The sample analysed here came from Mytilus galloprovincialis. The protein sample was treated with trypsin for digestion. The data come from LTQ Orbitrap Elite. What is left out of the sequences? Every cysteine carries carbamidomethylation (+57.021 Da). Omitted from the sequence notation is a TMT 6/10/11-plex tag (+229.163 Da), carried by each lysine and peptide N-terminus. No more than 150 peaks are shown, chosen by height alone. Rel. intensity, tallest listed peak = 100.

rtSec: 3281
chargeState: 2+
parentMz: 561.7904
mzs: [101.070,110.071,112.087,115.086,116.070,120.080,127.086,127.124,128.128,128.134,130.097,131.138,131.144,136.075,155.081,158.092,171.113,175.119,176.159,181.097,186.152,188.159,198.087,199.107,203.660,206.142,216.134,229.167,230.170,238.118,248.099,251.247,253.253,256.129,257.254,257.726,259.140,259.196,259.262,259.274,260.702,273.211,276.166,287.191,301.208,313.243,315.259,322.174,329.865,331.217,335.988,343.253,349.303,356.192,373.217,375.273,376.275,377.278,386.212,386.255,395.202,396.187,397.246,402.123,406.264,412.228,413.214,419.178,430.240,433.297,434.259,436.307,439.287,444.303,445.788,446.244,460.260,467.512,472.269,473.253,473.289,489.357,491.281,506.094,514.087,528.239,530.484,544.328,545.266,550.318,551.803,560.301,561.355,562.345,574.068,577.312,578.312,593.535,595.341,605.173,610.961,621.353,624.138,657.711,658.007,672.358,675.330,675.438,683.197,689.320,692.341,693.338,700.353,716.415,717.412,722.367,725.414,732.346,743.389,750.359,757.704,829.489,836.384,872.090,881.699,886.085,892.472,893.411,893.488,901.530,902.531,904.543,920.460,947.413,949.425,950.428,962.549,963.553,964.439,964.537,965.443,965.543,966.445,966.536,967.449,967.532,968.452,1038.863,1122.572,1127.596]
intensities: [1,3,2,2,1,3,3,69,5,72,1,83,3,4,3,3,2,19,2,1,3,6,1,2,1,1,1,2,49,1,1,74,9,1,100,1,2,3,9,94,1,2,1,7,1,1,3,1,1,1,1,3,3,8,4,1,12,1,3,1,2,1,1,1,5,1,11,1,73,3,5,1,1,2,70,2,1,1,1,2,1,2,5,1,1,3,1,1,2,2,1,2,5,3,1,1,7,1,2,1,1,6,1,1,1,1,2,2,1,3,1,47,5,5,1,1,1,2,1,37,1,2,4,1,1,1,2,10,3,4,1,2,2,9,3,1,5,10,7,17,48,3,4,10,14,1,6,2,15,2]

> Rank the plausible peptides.
GFGSDGPTR
Posterior probability: 99%

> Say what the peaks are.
[(112.087, "imm. R-NH3"), (120.080, "imm. F"), (127.124, "reporter"), (128.128, "reporter"), (128.134, "reporter"), (131.138, "reporter"), (131.144, "reporter"), (158.092, "y1-NH3"), (175.119, "y1"), (230.170, "cleaved tag"), (238.118, "internal GPT-H2O"), (256.129, "internal GPT"), (259.140, "y2-NH3"), (259.196, "a1"), (276.166, "y2"), (287.191, "b1"), (356.192, "y3-NH3"), (373.217, "y3"), (406.264, "a2"), (412.228, "y4-H2O"), (413.214, "y4-NH3"), (430.240, "y4"), (434.259, "b2"), (491.281, "b3"), (528.239, "y5-NH3"), (545.266, "y5"), (550.318, "a4"), (578.312, "b4"), (675.330, "b5-H2O"), (689.320, "y7"), (693.338, "b5"), (722.367, "a6"), (732.346, "b6-H2O"), (750.359, "b6"), (836.384, "y8"), (1122.572, "p")]